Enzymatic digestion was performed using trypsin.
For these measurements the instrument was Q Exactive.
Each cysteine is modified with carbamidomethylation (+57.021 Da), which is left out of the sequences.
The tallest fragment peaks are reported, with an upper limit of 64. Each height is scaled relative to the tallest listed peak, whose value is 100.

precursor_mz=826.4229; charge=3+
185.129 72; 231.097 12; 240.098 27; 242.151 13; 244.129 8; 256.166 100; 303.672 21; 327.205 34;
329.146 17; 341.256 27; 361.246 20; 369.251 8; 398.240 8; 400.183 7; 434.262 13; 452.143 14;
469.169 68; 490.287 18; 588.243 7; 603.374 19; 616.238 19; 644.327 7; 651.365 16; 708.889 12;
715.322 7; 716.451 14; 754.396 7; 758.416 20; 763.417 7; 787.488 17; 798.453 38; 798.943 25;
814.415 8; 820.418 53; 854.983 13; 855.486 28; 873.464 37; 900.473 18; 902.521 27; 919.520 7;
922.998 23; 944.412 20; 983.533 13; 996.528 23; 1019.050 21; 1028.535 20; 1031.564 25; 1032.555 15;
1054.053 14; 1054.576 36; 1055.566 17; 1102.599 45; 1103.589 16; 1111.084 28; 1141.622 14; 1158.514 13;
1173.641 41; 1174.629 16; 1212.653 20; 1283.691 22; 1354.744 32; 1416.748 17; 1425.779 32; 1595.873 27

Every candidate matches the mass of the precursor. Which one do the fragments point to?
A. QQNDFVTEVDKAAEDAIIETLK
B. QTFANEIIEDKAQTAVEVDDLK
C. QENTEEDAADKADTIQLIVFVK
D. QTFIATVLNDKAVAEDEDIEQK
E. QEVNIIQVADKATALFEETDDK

A fits best. Matched b and y ions per candidate: 18 for A, 0 for B, 0 for C, 1 for D and 0 for E.

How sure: confident
Fragment assignments:
185.13  internal AI
469.17  b4-NH3
820.42  p-H2O^3
1102.60  y10
1173.64  y11
873.46  y16^2
1111.08  y20^2
240.10  b2-NH3
902.52  y8
1031.56  y9
996.53  y18^2
923.00  y17^2
361.25  y3
944.41  b8-H2O
758.42  y14^2
603.37  y5
616.24  b5-NH3
490.29  y4
787.49  y7
1416.75  y13
651.37  y12^2
1054.05  y19^2
716.45  y6
1158.51  b10-H2O
708.89  y13^2
231.10  internal TE
814.42  y15-NH3^2
244.13  internal DK
715.32  b13-NH3^2